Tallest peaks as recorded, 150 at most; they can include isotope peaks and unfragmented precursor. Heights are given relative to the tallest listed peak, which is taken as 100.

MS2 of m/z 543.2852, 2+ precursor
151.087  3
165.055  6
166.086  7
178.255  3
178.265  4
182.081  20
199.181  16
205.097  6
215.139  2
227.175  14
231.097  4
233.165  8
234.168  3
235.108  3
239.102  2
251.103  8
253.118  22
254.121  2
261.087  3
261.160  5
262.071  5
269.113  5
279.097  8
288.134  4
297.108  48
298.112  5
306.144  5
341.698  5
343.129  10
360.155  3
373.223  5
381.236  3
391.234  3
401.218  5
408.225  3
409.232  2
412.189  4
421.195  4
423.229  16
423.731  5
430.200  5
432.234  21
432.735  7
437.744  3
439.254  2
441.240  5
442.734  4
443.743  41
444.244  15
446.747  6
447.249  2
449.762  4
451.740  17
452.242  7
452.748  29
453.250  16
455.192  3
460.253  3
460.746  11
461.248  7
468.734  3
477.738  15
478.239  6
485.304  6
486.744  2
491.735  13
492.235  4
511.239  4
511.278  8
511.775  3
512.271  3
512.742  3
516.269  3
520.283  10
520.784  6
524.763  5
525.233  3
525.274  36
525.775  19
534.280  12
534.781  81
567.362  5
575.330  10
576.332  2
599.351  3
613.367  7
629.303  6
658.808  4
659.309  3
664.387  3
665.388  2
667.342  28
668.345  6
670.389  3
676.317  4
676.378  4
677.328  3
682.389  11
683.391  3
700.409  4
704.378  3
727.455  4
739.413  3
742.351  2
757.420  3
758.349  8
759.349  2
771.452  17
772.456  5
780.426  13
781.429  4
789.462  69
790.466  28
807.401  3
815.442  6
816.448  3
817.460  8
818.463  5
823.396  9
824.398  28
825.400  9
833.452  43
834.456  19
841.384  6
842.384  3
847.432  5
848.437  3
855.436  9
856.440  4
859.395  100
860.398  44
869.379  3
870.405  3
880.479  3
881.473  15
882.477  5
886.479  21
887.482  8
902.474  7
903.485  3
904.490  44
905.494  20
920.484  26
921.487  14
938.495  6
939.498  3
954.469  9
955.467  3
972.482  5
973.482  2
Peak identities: 182.081 -> y1 +Y, 297.108 -> y2 +D, 511.239 -> y4 +TI, 667.342 -> y5 +R, 780.426 -> y6 +I, 881.473 -> y7 +T, 441.240 -> y7(2+), 938.495 -> y8 +G, 205.097 -> b2 +FG, 306.144 -> b3 +T, 575.330 -> b5 +IR, 676.378 -> b6 +T, 789.462 -> b7 +I, 904.490 -> b8 +D, 452.748 -> b8(2+), 279.097 -> y2-H2O, 432.234 -> y7-H2O(2+), 920.484 -> y8-H2O, 460.746 -> y8-H2O(2+), 288.134 -> b3-H2O, 401.218 -> b4-H2O, 771.452 -> b7-H2O, 886.479 -> b8-H2O, 443.743 -> b8-H2O(2+), 534.280 -> precursor-H2O(2+), 215.139 -> int(TI), 298.112 -> y2 iso1, 432.735 -> y7-H2O(2+) iso1, 444.244 -> b8-H2O(2+) iso1, 453.250 -> b8(2+) iso1, 461.248 -> y8-H2O(2+) iso1, 576.332 -> b5 iso1, 668.345 -> y5 iso1, 772.456 -> b7-H2O iso1, 781.429 -> y6 iso1, 790.466 -> b7 iso1, 882.477 -> y7 iso1, 887.482 -> b8-H2O iso1, 905.494 -> b8 iso1, 921.487 -> y8-H2O iso1, 939.498 -> y8 iso1
Proposed peptide: FGTIRTIDY
Reliability: 99%
Molecular formula: C50H76N12O15
Monoisotopic mass: 1084.5553 Da
From protein: RNA-binding protein 15 (RBM15, Q96T37)
Location: 478-486
Order not shown by the fragments: none
Probable second peptide in the scan: ILTERGYSF/2 at m/z 543.28, with 166.086 -> y1, 227.175 -> b2, 253.118 -> y2, 613.367 -> b5, 629.303 -> y5, 670.389 -> b6, 758.349 -> y6, 833.452 -> b7, 859.395 -> y7, 972.482 -> y8

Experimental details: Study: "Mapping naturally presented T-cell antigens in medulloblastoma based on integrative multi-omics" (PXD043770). The sample derives from Homo sapiens. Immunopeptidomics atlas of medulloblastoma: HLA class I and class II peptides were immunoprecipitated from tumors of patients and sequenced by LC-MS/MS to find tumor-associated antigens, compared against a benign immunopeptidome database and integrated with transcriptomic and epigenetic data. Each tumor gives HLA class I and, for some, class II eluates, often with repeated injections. Experimental condition: material: brain tumor tissue; clinical group: medulloblastoma; extract: HLA class I immunoprecipitation (W6/32). These peptides were analyzed without prior protease digestion. Note that the data were acquired on Orbitrap Fusion Lumos with CID fragmentation.